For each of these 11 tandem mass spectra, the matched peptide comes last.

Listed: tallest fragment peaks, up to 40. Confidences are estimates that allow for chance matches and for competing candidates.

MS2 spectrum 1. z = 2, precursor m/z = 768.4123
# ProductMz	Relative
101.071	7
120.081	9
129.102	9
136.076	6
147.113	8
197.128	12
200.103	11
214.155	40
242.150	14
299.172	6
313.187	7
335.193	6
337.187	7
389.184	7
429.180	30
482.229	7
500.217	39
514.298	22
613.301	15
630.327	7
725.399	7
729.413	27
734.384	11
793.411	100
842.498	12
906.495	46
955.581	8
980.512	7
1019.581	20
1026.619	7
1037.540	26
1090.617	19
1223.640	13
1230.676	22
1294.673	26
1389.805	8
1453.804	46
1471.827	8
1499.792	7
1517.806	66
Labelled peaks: 101.071: a1, 120.081: immonium F, 129.102: y1-H2O, 136.076: immonium Y, 147.113: y1, 200.103: b2, 313.187: b3, 514.298: y5, 734.384: y7, 980.512: y9, 1037.540: y10, 1223.640: y12
Sequence: QAISVGFVGYPNVGK, high, 99%
Intensity explained: 18%
Backbone bonds with an ion: 7 of 14
Precursor neutral mass: 1534.810 Da

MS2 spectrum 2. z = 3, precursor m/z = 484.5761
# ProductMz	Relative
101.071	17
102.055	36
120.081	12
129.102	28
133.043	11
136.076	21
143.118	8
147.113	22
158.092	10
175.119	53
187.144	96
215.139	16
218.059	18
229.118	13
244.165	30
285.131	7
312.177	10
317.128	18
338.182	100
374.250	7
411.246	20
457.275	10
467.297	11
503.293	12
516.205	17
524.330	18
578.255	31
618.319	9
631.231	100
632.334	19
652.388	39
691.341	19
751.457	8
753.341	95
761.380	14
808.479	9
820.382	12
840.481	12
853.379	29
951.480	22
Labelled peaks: 102.055: immonium E, 136.076: immonium Y, 158.092: y1-NH3, 175.119: y1, 374.250: y3, 503.293: y4, 578.255: b4, 632.334: y5, 691.341: b5, 761.380: y6, 820.382: b6
Sequence: RYEELEEEKAR, high, 99%
Intensity explained: 23%
Backbone bonds with an ion: 6 of 10
Precursor neutral mass: 1450.706 Da

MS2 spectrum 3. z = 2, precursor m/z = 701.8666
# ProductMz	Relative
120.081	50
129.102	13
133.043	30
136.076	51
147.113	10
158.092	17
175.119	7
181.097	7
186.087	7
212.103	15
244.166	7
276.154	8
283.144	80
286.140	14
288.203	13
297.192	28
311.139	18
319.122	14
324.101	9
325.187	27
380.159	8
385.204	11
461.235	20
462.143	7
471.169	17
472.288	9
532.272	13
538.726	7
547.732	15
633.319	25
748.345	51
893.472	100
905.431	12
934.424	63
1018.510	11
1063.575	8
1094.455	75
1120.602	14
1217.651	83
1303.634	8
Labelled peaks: 129.102: y1-H2O, 136.076: immonium Y, 147.113: y1, 158.092: a2, 186.087: b2, 212.103: int PGG, 325.187: int PGGL, 380.159: b5-NH3, 893.472: y8, 1063.575: y10, 1120.602: y11, 1217.651: y12
Sequence: NAPGGLPTGNLTYK, fairly high, 90%
Intensity explained: 36%
Backbone bonds with an ion: 5 of 13
Precursor neutral mass: 1401.719 Da

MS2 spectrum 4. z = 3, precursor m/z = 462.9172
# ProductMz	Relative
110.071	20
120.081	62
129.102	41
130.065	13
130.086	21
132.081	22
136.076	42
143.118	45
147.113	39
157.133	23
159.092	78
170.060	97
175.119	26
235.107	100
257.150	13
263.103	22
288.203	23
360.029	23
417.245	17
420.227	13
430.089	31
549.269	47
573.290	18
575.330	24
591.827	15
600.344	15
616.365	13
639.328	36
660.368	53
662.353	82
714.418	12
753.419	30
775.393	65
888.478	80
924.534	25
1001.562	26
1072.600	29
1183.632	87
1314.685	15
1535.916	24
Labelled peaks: 159.092: immonium W, 175.119: y1, 288.203: y2, 417.245: y3, 591.827: y10-H2O^2+, 660.368: y5, 775.393: y6, 888.478: y7, 1001.562: y8, 1072.600: y9, 1183.632: y10-NH3
Sequence: WQAIIDDKELR, high, 99%
Intensity explained: 34%
Backbone bonds with an ion: 8 of 10
Precursor neutral mass: 1385.730 Da

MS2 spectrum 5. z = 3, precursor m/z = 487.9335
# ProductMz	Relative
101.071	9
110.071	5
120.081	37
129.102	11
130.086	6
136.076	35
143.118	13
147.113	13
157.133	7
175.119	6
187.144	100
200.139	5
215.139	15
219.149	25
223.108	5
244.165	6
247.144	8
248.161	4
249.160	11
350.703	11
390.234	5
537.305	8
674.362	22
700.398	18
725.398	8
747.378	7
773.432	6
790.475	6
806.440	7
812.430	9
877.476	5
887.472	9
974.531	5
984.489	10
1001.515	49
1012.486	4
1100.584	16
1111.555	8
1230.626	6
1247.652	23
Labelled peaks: 110.071: immonium H, 120.081: immonium F, 129.102: y1-H2O, 130.086: y1-NH3, 147.113: y1, 187.144: a2, 215.139: b2, 219.149: int FV-CO, 247.144: int FV, 248.161: y2, 390.234: y4, 537.305: y5, 674.362: y6, 773.432: y7, 887.472: y8, 984.489: y9-NH3, 1001.515: y9, 1100.584: y10, 1230.626: y11-NH3, 1247.652: y11
Sequence: TIFVNNVHFAATK, high, 99%
Intensity explained: 67%
Backbone bonds with an ion: 10 of 12
Precursor neutral mass: 1460.779 Da

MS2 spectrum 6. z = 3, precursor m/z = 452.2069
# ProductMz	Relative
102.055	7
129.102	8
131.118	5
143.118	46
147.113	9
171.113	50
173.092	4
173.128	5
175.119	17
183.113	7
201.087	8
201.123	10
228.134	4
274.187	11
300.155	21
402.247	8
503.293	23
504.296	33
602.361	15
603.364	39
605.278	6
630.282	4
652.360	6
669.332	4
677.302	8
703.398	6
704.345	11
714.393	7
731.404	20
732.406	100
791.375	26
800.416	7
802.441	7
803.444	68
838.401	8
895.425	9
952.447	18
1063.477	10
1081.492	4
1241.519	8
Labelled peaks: 102.055: immonium E, 175.119: y1, 274.187: y2, 669.332: y5, 895.425: y7, 952.447: y8, 1063.477: y9-H2O, 1081.492: y9, 1241.519: y10
Sequence: LC[Carbamidomethyl]EGPEEHEVR, fairly high, 90%
Intensity explained: 13%
Backbone bonds with an ion: 7 of 10
Precursor neutral mass: 1353.599 Da

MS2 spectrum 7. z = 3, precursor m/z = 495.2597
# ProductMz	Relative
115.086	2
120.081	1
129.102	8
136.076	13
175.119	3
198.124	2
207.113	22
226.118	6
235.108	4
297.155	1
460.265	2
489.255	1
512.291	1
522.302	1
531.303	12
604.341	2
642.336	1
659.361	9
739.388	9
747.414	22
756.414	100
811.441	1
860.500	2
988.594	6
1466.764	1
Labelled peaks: 136.076: immonium Y, 175.119: y1, 198.124: a2, 226.118: b2, 489.255: p-H2O^3+, 512.291: y4, 811.441: y7
Sequence: QPYANVDALHVTR, fairly high, 90%
Intensity explained: 12%
Backbone bonds with an ion: 4 of 12
Precursor neutral mass: 1482.757 Da

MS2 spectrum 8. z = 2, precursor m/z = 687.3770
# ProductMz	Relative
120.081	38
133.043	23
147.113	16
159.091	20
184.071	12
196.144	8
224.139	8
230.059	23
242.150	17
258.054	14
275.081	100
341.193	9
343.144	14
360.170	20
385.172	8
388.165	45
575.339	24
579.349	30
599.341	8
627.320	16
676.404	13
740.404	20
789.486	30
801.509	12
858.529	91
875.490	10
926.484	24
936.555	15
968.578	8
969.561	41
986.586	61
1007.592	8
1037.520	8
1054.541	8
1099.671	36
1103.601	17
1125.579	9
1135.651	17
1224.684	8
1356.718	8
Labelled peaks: 133.043: a1, 147.113: y1, 242.150: int IQ, 258.054: b2-NH3, 275.081: b2, 360.170: a3, 388.165: b3, 575.339: y5, 801.509: y7, 858.529: y8, 968.578: y9-H2O, 969.561: y9-NH3, 986.586: y9, 1099.671: y10
Sequence: C[Carbamidomethyl]NIQGLISDLIK, high, 99%
Intensity explained: 56%
Backbone bonds with an ion: 6 of 11
Precursor neutral mass: 1372.739 Da

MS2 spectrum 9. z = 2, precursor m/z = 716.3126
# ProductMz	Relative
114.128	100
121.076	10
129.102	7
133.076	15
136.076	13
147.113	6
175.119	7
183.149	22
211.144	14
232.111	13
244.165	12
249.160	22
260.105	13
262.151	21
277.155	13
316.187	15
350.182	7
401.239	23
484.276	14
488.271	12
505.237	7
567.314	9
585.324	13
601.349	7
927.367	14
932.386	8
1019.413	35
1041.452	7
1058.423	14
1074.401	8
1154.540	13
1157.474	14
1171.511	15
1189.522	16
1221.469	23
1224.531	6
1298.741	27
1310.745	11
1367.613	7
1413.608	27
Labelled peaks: 136.076: immonium Y, 175.119: y1, 183.149: a2, 211.144: b2, 927.367: y7, 1074.401: y8, 1157.474: y9-CH4SO, 1221.469: y9
Sequence: PLFM[Oxidation]SDEEYER, fairly high, 90%
Intensity explained: 18%
Backbone bonds with an ion: 4 of 10
Precursor neutral mass: 1430.611 Da

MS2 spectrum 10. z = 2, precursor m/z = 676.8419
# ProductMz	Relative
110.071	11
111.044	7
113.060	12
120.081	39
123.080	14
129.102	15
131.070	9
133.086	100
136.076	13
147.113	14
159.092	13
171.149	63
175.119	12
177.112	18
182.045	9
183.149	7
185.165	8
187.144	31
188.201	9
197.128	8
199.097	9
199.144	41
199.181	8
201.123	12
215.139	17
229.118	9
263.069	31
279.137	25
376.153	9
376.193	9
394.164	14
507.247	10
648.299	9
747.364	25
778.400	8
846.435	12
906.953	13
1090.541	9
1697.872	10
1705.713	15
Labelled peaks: 120.081: immonium F, 171.149: a2, 199.144: b2, 215.139: y2-CH4SO, 279.137: y2, 376.153: y3-H2O, 394.164: y3, 507.247: y4, 747.364: b7, 846.435: b8, 1090.541: y10-CH4SO
Sequence: VVADSFQVLDM[Oxidation]I, fairly high, 90%
Intensity explained: 37%
Backbone bonds with an ion: 5 of 11
Precursor neutral mass: 1351.669 Da

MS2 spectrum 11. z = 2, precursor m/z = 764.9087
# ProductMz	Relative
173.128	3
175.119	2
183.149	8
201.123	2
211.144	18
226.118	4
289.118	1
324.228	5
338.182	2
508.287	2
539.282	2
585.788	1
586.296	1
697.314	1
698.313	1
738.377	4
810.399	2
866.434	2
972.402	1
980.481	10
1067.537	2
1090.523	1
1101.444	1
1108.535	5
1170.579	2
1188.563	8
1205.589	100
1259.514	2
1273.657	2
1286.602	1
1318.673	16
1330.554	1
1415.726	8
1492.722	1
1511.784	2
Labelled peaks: 175.119: y1, 183.149: a2, 211.144: b2, 226.118: int PQ, 324.228: b3, 338.182: y2, 508.287: y4, 698.313: int PQNQTE, 738.377: y6, 866.434: y7, 980.481: y8, 1090.523: y9-H2O, 1108.535: y9, 1188.563: y10-NH3, 1205.589: y10, 1318.673: y11, 1415.726: y12
Sequence: LPLPQNQTEAVYR, high, 99%
Intensity explained: 87%
Backbone bonds with an ion: 10 of 12
Precursor neutral mass: 1527.803 Da

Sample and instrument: Sampled organism(s): Nicotiana benthamiana. Protease: trypsin. These are deconvoluted peaks, so an ion of higher charge, the precursor included, can appear at its 1+ m/z.